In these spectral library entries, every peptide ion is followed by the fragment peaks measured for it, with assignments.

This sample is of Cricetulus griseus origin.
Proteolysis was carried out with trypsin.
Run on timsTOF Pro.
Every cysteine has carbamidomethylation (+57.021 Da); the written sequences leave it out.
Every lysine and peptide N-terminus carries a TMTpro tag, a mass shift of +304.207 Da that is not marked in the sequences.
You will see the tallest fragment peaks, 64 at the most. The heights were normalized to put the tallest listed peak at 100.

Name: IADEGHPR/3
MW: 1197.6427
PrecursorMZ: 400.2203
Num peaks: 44
110.07 100 imm(H)
122.07 22
136.08 12
167.10 12
175.12 18 y1
181.06 2
185.10 2
223.17 6
227.12 4
229.12 5
231.13 9
237.13 4
239.13 7
251.25 34
254.16 1
255.25 44
259.26 45
263.28 42
265.28 53
272.17 7 y2
279.16 7
281.14 7
285.18 4
299.13 6
304.22 2
305.21 7 whole tag
306.12 2
313.15 4
315.18 12
322.24 1
353.15 2
355.13 4
357.33 3
389.30 2
390.30 8 a1
393.15 1
409.23 1 y3
418.30 7 b1
466.25 3 y4
482.20 1
489.34 2 b2
509.29 2
578.28 2 y5-NH3
604.36 1 b3
Estimated probability: 0.99